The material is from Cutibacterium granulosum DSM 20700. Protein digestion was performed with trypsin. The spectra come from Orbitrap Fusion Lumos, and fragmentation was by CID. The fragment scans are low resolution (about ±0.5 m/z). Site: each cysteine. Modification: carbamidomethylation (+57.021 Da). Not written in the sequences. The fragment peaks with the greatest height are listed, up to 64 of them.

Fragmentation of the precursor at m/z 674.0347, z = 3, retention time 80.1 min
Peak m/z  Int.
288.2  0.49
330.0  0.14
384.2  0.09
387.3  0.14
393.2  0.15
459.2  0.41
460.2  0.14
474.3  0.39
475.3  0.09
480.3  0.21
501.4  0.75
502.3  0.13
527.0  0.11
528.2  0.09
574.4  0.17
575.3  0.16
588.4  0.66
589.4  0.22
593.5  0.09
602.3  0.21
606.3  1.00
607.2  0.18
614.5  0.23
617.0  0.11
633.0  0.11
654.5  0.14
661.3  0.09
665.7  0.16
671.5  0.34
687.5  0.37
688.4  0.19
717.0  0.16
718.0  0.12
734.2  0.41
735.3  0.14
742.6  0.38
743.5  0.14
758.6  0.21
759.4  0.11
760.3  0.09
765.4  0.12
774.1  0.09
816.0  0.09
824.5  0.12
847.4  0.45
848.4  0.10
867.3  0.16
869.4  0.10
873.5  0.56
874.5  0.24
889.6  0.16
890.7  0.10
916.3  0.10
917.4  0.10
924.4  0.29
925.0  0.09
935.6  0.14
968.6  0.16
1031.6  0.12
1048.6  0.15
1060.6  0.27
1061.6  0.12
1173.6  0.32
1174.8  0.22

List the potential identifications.
TASITGAYVALVDAVNWLR
Conf.: 99%

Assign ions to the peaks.
588.4: y4; 873.5: y7; 288.2: y2; 474.3: y3 or b5; 687.5: y5; 874.5: y7 M+1; 589.4: y4 M+1; 758.6: y6; 602.3: b7; 688.4: y5 M+1; 574.4: b12++ or a7; 867.3: b17++; 717.0: b15++; 1048.6: b11; 935.6: b10; 824.5: y15++; 765.4: b8; 774.1: b16++ or y14++

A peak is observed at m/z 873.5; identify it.
m/z 873.5 is labelled y7, which refers to the last 7 residues (DAVNWLR), charge 1+.

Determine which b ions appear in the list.
b7, b8, b10, b11, b15 and b17.

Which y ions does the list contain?
y2, y4, y5, y6, y7 and y15.